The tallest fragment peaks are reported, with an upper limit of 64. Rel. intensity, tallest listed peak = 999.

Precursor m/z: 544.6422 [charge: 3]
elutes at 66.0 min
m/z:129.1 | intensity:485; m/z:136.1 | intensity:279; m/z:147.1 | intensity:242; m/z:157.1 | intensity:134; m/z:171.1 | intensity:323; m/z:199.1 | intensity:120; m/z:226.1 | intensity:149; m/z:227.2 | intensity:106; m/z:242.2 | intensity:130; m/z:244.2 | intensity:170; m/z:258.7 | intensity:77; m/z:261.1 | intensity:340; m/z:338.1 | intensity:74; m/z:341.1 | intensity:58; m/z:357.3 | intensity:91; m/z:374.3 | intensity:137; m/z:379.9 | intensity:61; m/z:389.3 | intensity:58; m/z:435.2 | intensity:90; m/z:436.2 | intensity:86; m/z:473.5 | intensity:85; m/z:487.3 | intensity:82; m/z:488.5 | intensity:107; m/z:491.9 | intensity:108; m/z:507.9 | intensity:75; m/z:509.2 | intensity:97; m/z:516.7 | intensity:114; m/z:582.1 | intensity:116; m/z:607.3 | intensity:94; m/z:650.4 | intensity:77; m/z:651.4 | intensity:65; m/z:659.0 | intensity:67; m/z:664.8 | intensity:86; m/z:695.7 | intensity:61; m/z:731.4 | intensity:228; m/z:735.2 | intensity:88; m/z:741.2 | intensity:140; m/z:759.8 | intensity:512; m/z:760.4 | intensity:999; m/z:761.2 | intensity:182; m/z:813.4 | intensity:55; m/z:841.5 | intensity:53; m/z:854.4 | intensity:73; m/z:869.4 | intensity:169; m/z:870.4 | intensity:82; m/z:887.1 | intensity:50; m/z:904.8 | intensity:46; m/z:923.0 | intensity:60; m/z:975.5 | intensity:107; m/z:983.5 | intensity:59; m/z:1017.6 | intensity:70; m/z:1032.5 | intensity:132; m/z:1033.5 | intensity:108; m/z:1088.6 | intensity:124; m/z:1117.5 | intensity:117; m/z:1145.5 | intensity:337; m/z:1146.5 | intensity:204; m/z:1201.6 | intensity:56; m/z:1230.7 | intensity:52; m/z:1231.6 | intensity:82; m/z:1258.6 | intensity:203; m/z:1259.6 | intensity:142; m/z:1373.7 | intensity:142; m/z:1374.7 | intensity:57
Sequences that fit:
1. IGALDREVQYLLNK (0.99)
PTMs: none; Elemental formula: C73H122N20O22; Calculated monoisotopic mass: 1630.9043 Da; Error: +0.3 ppm; Explained intensity: 49%; Bond coverage: 10 of 13
Identified fragments: y1 at 147.1, y2 at 261.1, y3 at 374.3, y4 at 487.3, y5 at 650.4, y9²⁺ at 582.1, y11²⁺ at 695.7, y12²⁺ at 731.4, y13²⁺ at 759.8, b2 at 171.1, b3 at 242.2, b8 at 854.4, b9²⁺ at 491.9, b10 at 1145.5, b11 at 1258.6, y1-H2O at 129.1, y3-NH3 at 357.3, y11-NH3 at 1373.7, y4²⁺ or y2-NH3 at 244.2, immonium Y at 136.1, b10 M+1 at 1146.5, b11 M+1 at 1259.6, y11-NH3 M+1 at 1374.7

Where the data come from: The analysed material came from Xenopus laevis. Experimental condition: material: egg extract; extract: biotinylated H3.3 N-terminal tail peptide pull-down, streptavidin beads. Proteins were digested with trypsin. Note that the data were acquired on Orbitrap Fusion with HCD fragmentation. Low-resolution MS/MS; allow 0.5 m/z on fragment masses.